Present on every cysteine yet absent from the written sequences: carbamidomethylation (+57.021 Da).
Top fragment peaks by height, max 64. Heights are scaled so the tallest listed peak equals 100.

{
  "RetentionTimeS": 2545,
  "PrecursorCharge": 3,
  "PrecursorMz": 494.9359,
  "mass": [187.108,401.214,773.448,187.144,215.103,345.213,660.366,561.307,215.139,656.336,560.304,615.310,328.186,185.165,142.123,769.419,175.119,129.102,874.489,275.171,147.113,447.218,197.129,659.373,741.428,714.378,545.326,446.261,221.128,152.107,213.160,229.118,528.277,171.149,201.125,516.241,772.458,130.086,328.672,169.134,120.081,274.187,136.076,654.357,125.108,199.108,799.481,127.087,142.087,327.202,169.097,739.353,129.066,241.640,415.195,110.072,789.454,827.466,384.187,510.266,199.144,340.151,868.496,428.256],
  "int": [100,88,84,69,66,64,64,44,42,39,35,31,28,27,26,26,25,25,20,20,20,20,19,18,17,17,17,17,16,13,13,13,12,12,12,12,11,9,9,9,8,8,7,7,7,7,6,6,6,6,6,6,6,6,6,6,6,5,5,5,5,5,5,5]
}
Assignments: 175.119 (y1 +R), 401.214 (y3 +PE), 516.241 (y4 +D), 615.310 (y5 +V), 714.378 (y6 +V), 827.466 (y7 +I), 415.195 (b3 +ERE), 528.277 (b4 +I), 656.336 (b5 +Q), 328.672 (b5++), 769.419 (b6 +I), 868.496 (b7 +V), 384.187 (y3-NH3), 510.266 (b4-H2O), 741.428 (a6)
Likeliest peptide: EREIQIVVDPER
Chance of being right: 0.99
PTMs: none
Intensity explained: 22%
From protein: RND transporter, hydrophobe/amphiphile efflux-1 (HAE1) family (MXAN_2967, Q1D847)
Position in protein: 178-189
Species: Myxococcus xanthus
Precursor neutral mass: 1481.786 Da
Residues whose order the peaks leave open: E1-E3, P10-E11
Further peaks fit a co-eluting peptide: DVLVIGDGAK [z=2] - 147.113 (y1), 215.103 (b2), 275.171 (y3), 328.186 (b3), 447.218 (y5), 560.304 (y6), 659.373 (y7), 772.458 (y8)

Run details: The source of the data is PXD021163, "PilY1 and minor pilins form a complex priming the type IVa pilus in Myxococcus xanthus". The biological source of the sample is Myxococcus xanthus DK 1622. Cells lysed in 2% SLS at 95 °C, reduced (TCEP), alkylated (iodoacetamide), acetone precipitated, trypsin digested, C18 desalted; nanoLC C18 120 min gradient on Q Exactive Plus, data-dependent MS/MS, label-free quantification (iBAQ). Recorded for this sample: strain: DK1622 derivative. The digestion used trypsin.